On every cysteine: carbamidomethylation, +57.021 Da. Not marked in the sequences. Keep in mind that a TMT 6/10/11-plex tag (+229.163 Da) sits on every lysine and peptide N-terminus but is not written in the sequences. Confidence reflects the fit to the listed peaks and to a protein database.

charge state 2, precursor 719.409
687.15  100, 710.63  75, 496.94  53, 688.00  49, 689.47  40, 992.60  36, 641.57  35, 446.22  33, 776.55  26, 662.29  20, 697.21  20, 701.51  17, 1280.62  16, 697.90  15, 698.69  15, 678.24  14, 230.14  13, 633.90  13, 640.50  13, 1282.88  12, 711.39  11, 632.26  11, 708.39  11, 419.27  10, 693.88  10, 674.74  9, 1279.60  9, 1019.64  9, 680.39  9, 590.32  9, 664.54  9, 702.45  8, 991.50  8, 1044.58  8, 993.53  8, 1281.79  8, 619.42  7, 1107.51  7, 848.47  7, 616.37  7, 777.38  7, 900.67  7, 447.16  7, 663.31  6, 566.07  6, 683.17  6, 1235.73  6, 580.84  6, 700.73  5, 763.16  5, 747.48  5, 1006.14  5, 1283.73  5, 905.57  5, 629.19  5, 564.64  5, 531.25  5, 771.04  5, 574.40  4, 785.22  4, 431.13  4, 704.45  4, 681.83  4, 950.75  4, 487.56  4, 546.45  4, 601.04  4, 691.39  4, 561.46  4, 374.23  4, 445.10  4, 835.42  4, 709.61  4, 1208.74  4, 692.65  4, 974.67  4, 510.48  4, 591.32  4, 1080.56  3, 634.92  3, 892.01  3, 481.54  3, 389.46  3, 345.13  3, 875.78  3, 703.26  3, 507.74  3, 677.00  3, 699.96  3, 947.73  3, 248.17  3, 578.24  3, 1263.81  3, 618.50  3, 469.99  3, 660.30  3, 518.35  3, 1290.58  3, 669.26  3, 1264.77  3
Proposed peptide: TDSEKPFR
Conf.: fairly high, 95%
Mods: only the fixed ones
Formula: C58[13C]8H106N14[15N]2O19
Share of listed intensity explained: 30%
Backbone bonds with an ion: 5 of 7
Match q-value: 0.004
Fragment annotation:
y3+ 419.27
b2+ 446.22
b2+ iso1 447.16
y6++ 496.94
b4+ 662.29
b4+ iso1 663.31
p-H2O++ 710.63
y4+ 776.55
y4+ iso1 777.38
y5+ 905.57
y6-H2O+ 974.67
y6+ 992.60
y6+ iso1 993.53
b5+ 1019.64
a7+ 1235.73
b7+ 1263.81
b7+ iso1 1264.77

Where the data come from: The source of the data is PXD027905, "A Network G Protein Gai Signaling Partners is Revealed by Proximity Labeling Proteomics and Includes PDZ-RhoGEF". Organism(s): Homo sapiens. Cleaved with trypsin. The fragmentation method was CID, and the measurements were made on Orbitrap Fusion. Fragment tolerance: 0.5 m/z.